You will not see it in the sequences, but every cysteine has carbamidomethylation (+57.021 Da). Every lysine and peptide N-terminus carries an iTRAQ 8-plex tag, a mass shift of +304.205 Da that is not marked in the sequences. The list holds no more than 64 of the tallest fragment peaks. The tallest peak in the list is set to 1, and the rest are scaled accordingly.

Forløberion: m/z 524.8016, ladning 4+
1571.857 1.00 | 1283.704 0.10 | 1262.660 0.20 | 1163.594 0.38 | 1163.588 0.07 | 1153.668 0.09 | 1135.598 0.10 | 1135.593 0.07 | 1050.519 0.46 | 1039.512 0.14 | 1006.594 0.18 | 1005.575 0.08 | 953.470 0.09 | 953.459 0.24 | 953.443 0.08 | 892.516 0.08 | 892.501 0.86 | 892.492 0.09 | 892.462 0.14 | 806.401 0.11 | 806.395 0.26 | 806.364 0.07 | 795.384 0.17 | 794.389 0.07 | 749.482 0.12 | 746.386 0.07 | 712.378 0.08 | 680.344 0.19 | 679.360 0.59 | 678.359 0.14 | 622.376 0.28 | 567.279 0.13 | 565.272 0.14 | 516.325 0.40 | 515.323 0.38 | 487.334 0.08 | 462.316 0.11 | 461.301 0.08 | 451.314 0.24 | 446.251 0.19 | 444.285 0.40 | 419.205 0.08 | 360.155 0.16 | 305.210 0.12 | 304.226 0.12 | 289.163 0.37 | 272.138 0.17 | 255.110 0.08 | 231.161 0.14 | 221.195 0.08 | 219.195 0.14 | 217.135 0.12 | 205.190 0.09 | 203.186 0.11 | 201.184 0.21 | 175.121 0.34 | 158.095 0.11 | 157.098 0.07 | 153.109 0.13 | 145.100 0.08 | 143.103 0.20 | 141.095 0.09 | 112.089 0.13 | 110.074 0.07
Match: DRDDFPIVLVGNK, 0.99
Modifications: only the fixed ones; Explained intensity: 27%; Cleavages seen: 7 of 12; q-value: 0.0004; From protein: RAS related (RRAS, A0ABI7ZNF5); Observed mass: 2095.177 Da; Stretches of unproven order: D1-D4, L9-V10, G11-N12
Ion assignments: 305.210 -> whole tag, 451.314 -> y1, 515.323 -> y7-NH3++, 622.376 -> y3, 679.360 -> b9-H2O++, 806.395 -> b4, 953.459 -> b5, 1050.519 -> b6, 1135.598 -> a7, 1163.594 -> b7, 1262.660 -> b8

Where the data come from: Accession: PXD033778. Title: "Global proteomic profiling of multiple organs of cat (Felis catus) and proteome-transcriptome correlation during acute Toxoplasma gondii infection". Source species: Felis catus. Sample details: time: 7 days post-infection. Proteins were cut into peptides with trypsin. Measurements were performed with TripleTOF 5600 as the instrument.